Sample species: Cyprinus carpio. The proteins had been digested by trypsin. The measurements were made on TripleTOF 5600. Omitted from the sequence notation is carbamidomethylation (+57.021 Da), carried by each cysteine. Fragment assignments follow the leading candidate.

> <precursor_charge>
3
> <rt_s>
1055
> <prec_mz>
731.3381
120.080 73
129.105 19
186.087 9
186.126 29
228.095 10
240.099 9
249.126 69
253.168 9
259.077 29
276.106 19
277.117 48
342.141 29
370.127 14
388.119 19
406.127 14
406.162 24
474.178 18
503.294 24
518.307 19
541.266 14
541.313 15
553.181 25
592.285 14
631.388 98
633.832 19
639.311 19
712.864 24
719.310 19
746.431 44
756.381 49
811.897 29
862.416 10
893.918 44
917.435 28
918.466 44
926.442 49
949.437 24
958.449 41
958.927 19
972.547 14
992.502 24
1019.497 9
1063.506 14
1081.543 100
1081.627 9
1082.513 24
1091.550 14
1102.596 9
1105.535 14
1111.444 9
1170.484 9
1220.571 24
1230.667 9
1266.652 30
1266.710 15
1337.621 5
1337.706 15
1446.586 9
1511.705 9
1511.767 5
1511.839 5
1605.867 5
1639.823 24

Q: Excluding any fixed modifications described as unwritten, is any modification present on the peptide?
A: Yes (oxidation on M4).

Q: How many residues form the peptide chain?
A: The peptide is 19 residues long.

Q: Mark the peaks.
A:
518.31 → y4
631.39 → y5
918.47 → y8
1081.54 → y9
541.27 → y9^2+
1266.65 → y11
633.83 → y11^2+
1337.71 → y12
712.86 → y13^2+
1511.77 → y14
756.38 → y14^2+
1639.82 → y15
893.92 → y16^2+
958.45 → y17^2+
277.12 → b2
406.16 → b3
1446.59 → b13
1063.51 → y9-H2O
811.90 → y15-NH3^2+
949.44 → y17-H2O^2+
249.13 → a2
186.13 → int GK
388.12 → int EEM(+15.99)-H2O
406.13 → int EEM(+15.99)
120.08 → Imm-F

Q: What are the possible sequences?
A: FEEM(+15.99)QSSAGKYGDDLRNTK
Est. probability: 0.99

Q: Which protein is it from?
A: Keratin 8 (A0A8C2IJM2), residues 751 to 769; it is shared, with other genes numbering 23.